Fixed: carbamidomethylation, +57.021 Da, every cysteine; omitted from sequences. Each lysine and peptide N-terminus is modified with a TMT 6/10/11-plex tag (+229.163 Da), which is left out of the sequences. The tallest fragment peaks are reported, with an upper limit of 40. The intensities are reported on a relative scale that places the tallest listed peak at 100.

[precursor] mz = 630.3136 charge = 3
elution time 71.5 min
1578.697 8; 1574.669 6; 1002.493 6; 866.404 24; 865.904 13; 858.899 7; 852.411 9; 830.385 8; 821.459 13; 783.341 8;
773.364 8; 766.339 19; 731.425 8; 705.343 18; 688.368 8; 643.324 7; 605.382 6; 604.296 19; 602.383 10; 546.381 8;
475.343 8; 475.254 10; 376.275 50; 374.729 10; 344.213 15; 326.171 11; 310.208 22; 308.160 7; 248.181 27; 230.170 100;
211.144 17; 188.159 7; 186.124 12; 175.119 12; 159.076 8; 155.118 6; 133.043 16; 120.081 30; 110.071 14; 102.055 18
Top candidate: NMETFCEESRK
Reliability: 99%
Could also be: none
PTMs: only the fixed ones
Elemental formula: C73[13C]8H131N19[15N]2O26S2
Monoisotopic mass: 1887.9225 Da
Error: -1.8 ppm
Bonds covered: 8 of 10
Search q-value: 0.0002
Source protein: Leucine--tRNA ligase, cytoplasmic (Lars1, Q8BMJ2)
Location: 551-561
Neutral mass: 1887.919 Da
Order not fixed by the main ion series: C6-E7, S9-R10
Explained peaks:
m/z 102.055: imm(E)
m/z 120.081: imm(F)
m/z 133.043: imm(C(cam))
m/z 230.170: whole tag
m/z 310.208: y3^2+
m/z 344.213: b1
m/z 374.729: y4^2+
m/z 376.275: y1
m/z 475.254: b2
m/z 602.383: y3-17
m/z 604.296: b3
m/z 643.324: y8^2+
m/z 705.343: b4
m/z 731.425: y4-17
m/z 773.364: y10^2+
m/z 852.411: b5

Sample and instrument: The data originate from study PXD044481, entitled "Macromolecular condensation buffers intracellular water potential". Organism of origin: Mus musculus. Conditions of this sample: material: primary lung fibroblasts; tmt channels: control, hypoosmotic, hyperosmotic, low temperature, high temperature (duplicates) mixed in one run. Proteolytic enzyme: trypsin. Spectra were recorded on Q Exactive using HCD fragmentation.